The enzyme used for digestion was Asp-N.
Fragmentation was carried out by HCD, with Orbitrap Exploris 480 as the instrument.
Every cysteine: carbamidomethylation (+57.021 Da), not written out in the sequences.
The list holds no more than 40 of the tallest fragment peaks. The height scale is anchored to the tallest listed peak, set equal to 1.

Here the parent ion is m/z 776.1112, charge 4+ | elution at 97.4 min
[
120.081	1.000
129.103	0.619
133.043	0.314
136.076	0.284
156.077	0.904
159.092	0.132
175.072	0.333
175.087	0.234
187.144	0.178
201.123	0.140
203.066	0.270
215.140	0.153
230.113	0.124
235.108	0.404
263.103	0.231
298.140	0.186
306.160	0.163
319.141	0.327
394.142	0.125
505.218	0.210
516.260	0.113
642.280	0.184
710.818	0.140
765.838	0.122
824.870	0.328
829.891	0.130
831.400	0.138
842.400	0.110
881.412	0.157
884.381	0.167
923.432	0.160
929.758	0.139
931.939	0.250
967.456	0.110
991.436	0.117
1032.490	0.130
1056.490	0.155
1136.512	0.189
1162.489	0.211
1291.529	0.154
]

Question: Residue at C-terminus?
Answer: Histidine, written H.

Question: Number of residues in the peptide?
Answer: Residue count: 24.

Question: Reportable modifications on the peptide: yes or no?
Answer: No.

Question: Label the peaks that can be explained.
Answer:
y_1 +H 156.077
y_2 +Y 319.141
y_3 +W 505.218
y_4 +H 642.280
y_6 +NQ 884.381
y_8 +FM 1162.489
y_9 +E 1291.529
y_12^2 +TQK 824.870
y_13^2 +I 881.412
y_14^2 +T 931.939
b_2 +DS 203.066
b_7 831.400
b_8 +C 991.436
y_11-NH3^2 765.838
b_3-H2O 298.140
a_2 175.072
int. TI-CO 187.144
int. SL 201.123
int. TI 215.140
int. TQ 230.113
int. LCNK 516.260
immonium F 120.081
immonium C(cam) 133.043
immonium Y 136.076
immonium W 159.092

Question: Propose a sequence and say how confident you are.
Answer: DSLCNKLCTFTITQKEFMNQHWYH [almost certain, 99%]

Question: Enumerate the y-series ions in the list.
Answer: y1, y2, y3, y4, y6, y8, y9, y12, y13 and y14.

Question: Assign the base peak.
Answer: m/z 120.081 is identified as immonium F, representing the immonium ion of phenylalanine.

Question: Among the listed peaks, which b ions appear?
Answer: b2, b7 and b8.

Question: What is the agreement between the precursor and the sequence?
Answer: The error is +5.3 ppm relative to the theoretical m/z of 776.1071.